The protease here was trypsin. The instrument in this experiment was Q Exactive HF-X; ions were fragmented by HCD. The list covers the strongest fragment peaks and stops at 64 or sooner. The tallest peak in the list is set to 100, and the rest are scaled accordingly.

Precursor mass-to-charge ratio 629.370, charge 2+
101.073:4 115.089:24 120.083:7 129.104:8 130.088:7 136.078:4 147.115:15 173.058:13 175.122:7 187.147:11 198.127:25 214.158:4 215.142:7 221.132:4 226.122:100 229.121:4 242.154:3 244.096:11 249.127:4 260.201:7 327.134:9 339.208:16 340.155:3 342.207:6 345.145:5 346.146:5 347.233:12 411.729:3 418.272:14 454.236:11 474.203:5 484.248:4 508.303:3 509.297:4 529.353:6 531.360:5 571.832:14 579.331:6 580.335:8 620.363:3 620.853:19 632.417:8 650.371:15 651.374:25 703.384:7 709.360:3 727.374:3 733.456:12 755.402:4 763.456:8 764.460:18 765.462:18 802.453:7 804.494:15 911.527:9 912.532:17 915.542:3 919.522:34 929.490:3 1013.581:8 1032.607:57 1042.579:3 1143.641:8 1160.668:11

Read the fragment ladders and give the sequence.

Precursor at m/z 629.370 and 2+, hence neutral mass 1256.725 Da.

The y series is read from the C-terminus and starts from water plus a proton (19.018):
y1 147.115: +128.097 = K
y2 260.201: +113.086 = L/I
y3 347.233: +87.032 = S
y4 418.272: +71.039 = A
y5 531.360: +113.088 = L/I
y7 733.456: +202.096 = possibly A + M, or T + T (order not shown)
y8 804.494: +71.038 = A
y9 919.522: +115.028 = D
y10 1032.607: +113.085 = L/I
y11 1160.668: +128.061 = Q
From the last y ion to the intact peptide (MH+): 97.06 = P

b-ion ladder, read starting at the N-terminus, from a single proton (1.007):
b2 226.122: +225.115 = possibly P + Q (order not shown)
b3 339.208: +113.086 = L/I
b4 454.236: +115.028 = D
b? 727.374: +273.138 = an unread stretch

That gives PQLDA<gap 202.096>LASLK; these steps do not settle the rest. Mass does not tell L from I, so L stands for either.

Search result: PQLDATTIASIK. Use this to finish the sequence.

202.096 = TT (calculated 202.095)
Its calculated mass is 1256.698 Da, and the precursor gives 1256.725.

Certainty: firm, 99%
Fragment annotation: 226.12 is b2 | 1032.61 is y10 | 919.52 is y9 | 198.13 is a2 | 620.85 is precursor-NH3^2 | 339.21 is b3 | 804.49 is y8 | 147.12 is y1 | 418.27 is y4 | 571.83 is y11-H2O^2 | 347.23 is y3 | 733.46 is y7 | 187.15 is int TI-CO | 454.24 is b4 | 1160.67 is y11 | 129.10 is y1-H2O | 1143.64 is y11-NH3 | 260.20 is y2 | 130.09 is y1-NH3 | 215.14 is int TI | 531.36 is y5 | 101.07 is Q immonium | 214.16 is int QL-CO | 229.12 is int LD | 620.36 is precursor-H2O^2 | 727.37 is b7 | 709.36 is b7-H2O | 242.15 is int QL